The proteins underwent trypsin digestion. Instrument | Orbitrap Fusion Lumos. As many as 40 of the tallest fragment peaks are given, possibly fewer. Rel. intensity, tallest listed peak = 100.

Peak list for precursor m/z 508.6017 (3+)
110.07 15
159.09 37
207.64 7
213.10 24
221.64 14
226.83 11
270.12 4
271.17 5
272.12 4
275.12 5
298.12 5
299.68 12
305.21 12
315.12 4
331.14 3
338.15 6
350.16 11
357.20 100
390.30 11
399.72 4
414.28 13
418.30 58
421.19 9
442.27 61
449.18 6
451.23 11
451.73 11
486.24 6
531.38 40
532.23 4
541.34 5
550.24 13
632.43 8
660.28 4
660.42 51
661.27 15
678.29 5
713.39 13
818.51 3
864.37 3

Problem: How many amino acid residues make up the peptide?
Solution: Residues: 10.

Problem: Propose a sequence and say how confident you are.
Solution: [+304.2071]-LLEWQEAHHG (confidence 99%)

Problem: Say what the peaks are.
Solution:
m/z 213.10: y2
m/z 350.16: y3
m/z 421.19: y4
m/z 550.24: y5
m/z 678.29: y6
m/z 864.37: y7
m/z 418.30: b1
m/z 531.38: b2
m/z 660.42: b3
m/z 532.23: y5-H2O
m/z 660.28: y6-H2O
m/z 661.27: y6-NH3
m/z 331.14: y6-NH3++
m/z 390.30: a1
m/z 632.43: a3
m/z 275.12: int(HH)
m/z 338.15: int(EAH)
m/z 110.07: Imm-H
m/z 159.09: Imm-W
m/z 305.21: cleaved tag

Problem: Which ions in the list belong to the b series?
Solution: b1, b2 and b3.

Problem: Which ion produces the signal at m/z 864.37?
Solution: For m/z 864.37, the assignment is y7: the last 7 residues (WQEAHHG), charge 1+.